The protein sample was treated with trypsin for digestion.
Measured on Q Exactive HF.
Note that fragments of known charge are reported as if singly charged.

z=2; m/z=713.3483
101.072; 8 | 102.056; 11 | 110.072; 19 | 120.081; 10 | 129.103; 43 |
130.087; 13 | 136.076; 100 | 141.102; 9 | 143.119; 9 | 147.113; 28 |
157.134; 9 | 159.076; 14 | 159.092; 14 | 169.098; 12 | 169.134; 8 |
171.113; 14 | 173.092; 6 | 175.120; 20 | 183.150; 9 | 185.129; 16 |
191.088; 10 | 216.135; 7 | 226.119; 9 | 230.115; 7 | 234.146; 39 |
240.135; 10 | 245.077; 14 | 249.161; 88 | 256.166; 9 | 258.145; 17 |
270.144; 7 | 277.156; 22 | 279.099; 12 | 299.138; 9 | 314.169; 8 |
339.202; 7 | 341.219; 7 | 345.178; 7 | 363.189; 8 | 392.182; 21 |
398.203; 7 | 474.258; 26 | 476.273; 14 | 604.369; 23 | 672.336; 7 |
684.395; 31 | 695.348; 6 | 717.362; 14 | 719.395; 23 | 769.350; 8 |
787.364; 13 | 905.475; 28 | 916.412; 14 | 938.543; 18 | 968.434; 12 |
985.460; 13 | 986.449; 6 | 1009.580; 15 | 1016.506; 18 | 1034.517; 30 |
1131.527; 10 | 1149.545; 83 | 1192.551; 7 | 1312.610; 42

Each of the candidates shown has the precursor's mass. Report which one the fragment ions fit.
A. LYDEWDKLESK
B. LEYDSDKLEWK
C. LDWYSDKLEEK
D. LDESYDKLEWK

Option A: LYDEWDKLESK.

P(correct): 99%
What each peak is: imm. Y (136.076), a2 (249.161), y9 (1149.545), y1-H2O (129.103), y10 (1312.610), y2 (234.146), y8 (1034.517), y1 (147.113), y7 (905.475), y5 (604.369), y6 (719.395), b2 (277.156), b3 (392.182), y8-H2O (1016.506), y4 (476.273), imm. W (159.092), int. DE (245.077), y1-NH3 (130.087), int. YD (279.099), imm. E (102.056), y9-H2O (1131.527), y3 (363.189), y3-H2O (345.178), b9 (1192.551), y2-H2O (216.135)